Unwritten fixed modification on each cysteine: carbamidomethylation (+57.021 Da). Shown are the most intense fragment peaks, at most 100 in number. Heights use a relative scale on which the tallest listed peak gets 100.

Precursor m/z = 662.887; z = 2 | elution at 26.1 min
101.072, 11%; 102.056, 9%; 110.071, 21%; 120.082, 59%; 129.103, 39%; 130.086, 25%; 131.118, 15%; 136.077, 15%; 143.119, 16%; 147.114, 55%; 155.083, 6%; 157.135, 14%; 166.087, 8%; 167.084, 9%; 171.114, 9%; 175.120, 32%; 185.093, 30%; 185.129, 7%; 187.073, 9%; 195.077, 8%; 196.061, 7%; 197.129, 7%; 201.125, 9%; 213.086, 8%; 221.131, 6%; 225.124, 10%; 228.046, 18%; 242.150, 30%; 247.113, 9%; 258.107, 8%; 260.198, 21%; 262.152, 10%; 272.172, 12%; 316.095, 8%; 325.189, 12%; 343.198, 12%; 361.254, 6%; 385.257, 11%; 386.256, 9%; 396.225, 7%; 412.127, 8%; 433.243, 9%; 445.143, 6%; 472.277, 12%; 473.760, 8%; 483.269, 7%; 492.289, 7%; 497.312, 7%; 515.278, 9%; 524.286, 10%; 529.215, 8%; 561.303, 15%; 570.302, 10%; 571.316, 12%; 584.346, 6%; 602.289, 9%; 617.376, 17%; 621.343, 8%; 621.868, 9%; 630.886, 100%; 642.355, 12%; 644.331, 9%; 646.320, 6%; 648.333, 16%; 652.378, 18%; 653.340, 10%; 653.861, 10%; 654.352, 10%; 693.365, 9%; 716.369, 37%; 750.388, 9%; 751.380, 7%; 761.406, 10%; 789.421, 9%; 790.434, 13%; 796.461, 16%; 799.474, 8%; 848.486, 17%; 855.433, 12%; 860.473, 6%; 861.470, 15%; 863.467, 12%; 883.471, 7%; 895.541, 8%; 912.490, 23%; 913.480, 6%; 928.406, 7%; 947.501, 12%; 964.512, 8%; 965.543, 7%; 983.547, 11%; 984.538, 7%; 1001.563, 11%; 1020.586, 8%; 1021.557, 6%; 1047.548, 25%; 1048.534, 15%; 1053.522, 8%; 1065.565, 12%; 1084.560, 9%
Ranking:
- M(ox)FEK(me2)LGITTIK (confidence 0.85)
- another sequence or form (confidence 0.15)
Molecular formula: C61H105N13O17S
Theoretical neutral mass: 1323.7472 Da
Intensity explained: 34%
Backbone bonds with an ion: 6 of 10
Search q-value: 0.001
Taxon: Homo sapiens
Precursor neutral mass: 1323.759 Da
Stretches of unproven order: M1-L5
Fragment annotation:
mz,ion
630.886,parent-CH4SO++
120.082,imm. F
147.114,y1
129.103,y1-H2O
1047.548,b9-H2O
130.086,y1-NH3
260.198,y2
1048.534,b9-NH3
947.501,b8-NH3
1065.565,b9
863.467,b7
1001.563,b9-CH4SO
524.286,b9-H2O++
750.388,b6
102.056,imm. E
693.365,b5
433.243,internal-FEK(me2)
799.474,b7-CH4SO
964.512,b8
473.760,b8-H2O++

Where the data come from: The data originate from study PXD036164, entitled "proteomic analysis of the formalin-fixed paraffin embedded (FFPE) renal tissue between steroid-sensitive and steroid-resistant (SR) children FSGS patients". The analysed material came from Homo sapiens. The sample: material: kidney biopsy, formalin-fixed paraffin-embedded; clinical group: focal segmental glomerulosclerosis (children). Protein cleavage by trypsin. Acquisition details: instrument Q Exactive HF, fragmentation HCD.